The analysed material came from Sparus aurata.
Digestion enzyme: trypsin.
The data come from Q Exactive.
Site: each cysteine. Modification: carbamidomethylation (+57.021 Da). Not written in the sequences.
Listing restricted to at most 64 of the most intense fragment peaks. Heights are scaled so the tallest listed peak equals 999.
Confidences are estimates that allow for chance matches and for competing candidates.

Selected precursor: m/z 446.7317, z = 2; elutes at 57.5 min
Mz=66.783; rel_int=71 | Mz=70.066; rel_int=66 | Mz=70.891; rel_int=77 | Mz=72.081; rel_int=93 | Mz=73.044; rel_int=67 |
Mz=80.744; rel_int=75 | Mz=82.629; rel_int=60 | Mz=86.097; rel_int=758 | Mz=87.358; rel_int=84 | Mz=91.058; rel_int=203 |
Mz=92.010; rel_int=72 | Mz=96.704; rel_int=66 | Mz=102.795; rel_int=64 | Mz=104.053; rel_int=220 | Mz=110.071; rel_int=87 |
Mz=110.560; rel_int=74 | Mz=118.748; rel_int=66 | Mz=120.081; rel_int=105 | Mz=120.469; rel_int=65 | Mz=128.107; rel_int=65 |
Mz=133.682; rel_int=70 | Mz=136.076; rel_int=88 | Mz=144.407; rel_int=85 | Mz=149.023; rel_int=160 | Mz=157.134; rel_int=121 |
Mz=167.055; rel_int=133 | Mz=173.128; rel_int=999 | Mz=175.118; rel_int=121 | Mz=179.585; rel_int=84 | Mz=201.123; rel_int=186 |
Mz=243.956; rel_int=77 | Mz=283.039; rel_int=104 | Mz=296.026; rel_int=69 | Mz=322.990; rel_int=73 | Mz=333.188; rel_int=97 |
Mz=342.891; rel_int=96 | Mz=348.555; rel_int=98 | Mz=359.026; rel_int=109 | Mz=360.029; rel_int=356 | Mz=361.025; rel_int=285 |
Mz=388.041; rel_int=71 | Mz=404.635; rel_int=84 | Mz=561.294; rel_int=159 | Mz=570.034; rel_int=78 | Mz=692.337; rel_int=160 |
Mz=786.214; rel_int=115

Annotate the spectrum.
imm L/I: 86.097
imm M: 104.053
a2+: 173.128
y1+: 175.118
b2+: 201.123
y3+: 333.188
y5+: 561.294
y6+: 692.337

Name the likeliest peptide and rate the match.
1. SLMDIGTR, highly likely, 90%

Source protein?
Long-chain specific acyl-CoA dehydrogenase, mitochondrial (ACADL, A0A671WYB1), residues 45 to 52.

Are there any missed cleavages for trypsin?
No missed cleavages.

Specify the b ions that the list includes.
b2.